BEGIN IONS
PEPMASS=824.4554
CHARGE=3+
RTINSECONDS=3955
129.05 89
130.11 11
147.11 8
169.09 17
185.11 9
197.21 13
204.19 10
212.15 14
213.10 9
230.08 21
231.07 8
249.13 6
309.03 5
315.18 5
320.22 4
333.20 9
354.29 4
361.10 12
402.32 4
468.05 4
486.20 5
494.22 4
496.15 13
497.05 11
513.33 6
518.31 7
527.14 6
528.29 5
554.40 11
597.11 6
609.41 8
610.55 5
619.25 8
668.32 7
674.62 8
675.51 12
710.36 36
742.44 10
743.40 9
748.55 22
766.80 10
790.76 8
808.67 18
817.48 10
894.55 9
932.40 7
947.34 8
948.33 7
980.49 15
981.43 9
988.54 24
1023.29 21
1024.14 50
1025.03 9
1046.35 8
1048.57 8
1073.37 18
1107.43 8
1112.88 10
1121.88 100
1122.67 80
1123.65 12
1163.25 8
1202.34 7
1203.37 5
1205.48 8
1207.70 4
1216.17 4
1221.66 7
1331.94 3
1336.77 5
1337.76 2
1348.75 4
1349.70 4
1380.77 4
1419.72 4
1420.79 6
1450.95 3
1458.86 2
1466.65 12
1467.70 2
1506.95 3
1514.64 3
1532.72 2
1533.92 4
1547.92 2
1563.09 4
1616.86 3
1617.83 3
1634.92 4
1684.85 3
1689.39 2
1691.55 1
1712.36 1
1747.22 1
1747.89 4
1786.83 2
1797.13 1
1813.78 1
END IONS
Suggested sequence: TKPVAGSLRPEEALQALTIYEGK
Match confidence: confident
Formula: C110H183N29O35; Calculated monoisotopic mass: 2470.3431 Da; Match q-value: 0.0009; From protein: Cytoplasmic dynein 1 heavy chain 1 (dync1h1.L, A0A1L8F9X9); Residues: 1263-1285; Organism: Xenopus laevis; Stretches of unproven order: T1-K2, A5-G6, S7-E11, E12-A13, L14-Q15, A16-L17
Explained peaks: y1-H2O = 129.05, y1 = 147.11, y2 = 204.19, b2-H2O = 212.15, b2 = 230.08, y3-H2O = 315.18, y3 = 333.20, y4 = 496.15, b6 = 554.40, y5 = 609.41, y12++ = 668.32, y6 = 710.36, y8 = 894.55, y19++ = 1023.29, y20++ = 1073.37, y21++ = 1121.88, b22++ = 1163.25, b13 = 1336.77, b13 iso1 = 1337.76

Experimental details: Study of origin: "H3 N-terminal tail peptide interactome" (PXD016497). The sample is from Xenopus laevis. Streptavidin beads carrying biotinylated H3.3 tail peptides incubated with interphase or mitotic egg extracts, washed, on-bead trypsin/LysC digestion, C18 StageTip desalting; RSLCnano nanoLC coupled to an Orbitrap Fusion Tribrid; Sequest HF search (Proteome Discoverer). The protease used was trypsin. Fragmented using HCD. Low-resolution MS/MS; allow 0.5 m/z on fragment masses.